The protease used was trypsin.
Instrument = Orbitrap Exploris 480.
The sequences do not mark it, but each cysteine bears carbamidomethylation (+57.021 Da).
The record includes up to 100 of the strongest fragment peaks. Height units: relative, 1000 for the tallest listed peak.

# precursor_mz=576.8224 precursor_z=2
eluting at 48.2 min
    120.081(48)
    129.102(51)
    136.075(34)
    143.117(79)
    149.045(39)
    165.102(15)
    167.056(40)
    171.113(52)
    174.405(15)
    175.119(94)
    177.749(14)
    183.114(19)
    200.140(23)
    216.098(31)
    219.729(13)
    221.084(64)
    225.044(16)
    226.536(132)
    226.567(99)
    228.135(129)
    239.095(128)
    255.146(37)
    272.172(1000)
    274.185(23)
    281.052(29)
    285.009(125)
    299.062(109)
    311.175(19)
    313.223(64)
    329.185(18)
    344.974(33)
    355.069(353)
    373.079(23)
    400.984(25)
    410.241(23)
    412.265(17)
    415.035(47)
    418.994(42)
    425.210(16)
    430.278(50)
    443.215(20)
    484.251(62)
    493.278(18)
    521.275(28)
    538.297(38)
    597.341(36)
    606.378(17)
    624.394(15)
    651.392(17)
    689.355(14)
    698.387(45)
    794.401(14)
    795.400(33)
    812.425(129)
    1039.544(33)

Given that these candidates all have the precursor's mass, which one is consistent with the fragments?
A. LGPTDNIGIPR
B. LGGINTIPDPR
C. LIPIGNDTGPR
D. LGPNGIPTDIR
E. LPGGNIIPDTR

B. b and y ions that find a matching peak: 4 for A, 9 for B, 3 for C, 3 for D and 2 for E.

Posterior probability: 0.99
Interpreted peaks:
a2: 143.117
b2: 171.113
y1: 175.119
a3: 200.140
internal NT: 216.098
b3: 228.135
y2-17: 255.146
y2: 272.172
internal INT-18: 311.175
internal INT: 329.185
y4: 484.251
b6-18: 538.297
y5: 597.341
b7-18: 651.392
y6: 698.387
y7-17: 795.400
y7: 812.425
y10: 1039.544